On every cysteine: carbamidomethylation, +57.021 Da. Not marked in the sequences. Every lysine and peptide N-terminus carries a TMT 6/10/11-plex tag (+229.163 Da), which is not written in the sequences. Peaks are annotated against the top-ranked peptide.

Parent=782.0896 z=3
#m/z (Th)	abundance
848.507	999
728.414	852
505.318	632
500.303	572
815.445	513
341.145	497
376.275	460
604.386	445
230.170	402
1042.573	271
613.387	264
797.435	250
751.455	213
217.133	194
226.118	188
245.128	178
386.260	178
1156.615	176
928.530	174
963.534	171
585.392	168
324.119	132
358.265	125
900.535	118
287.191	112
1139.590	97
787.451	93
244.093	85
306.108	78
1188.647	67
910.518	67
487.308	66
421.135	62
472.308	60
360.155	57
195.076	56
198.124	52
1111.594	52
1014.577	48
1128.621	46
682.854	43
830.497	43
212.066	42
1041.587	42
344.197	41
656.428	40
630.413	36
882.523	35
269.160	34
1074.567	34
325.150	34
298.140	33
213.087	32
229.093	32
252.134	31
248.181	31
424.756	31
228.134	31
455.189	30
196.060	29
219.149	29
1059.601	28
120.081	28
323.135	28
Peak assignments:
ion	m/z
y_1	376.275
y_2	505.318
y_3	604.386
y_4	751.455
y_5	848.507
y_5(2+)	424.756
y_6	963.534
y_8	1188.647
b_1	287.191
b_2	386.260
b_3	500.303
b_4	613.387
b_5	728.414
b_6	815.445
b_7	928.530
b_8	1042.573
b_9	1156.615
y_2-H2O	487.308
y_5-H2O	830.497
y_7-NH3	1074.567
b_6-H2O	797.435
b_7-H2O	910.518
b_9-NH3	1139.590
a_2	358.265
a_3	472.308
a_4	585.392
a_6	787.451
a_7	900.535
a_8	1014.577
a_9	1128.621
int. PQ-CO	198.124
int. DP	213.087
int. PF-CO	217.133
int. PQ	226.118
int. NI	228.134
int. NN	229.093
int. QD	244.093
int. PF	245.128
int. PQD	341.145
int. PFV	344.197
int. DPF	360.155
int. NPQD	455.189
immonium F	120.081
tag ion	230.170
Best candidate: GVNIDSLNNPQDPFVEK
Certainty: 99%
Other candidates: none
Modifications: only the fixed ones
Mass error: -0.3 ppm
Intensity explained: 91%
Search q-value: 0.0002
Protein: Cytochrome P450 3A13 (Cyp3a13, Q64464)
Location: 190-206
Taxon: Mus musculus
Precursor neutral mass: 2343.247 Da
Termini: one end was not made by the enzyme

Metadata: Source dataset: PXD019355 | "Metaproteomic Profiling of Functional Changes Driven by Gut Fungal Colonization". The analysed material came from Mus musculus. Sample details: material: jejunal tissue. Digestion of the proteins employed trypsin. The peptide ions were fragmented by HCD; the mass spectrometer was Orbitrap Fusion Lumos.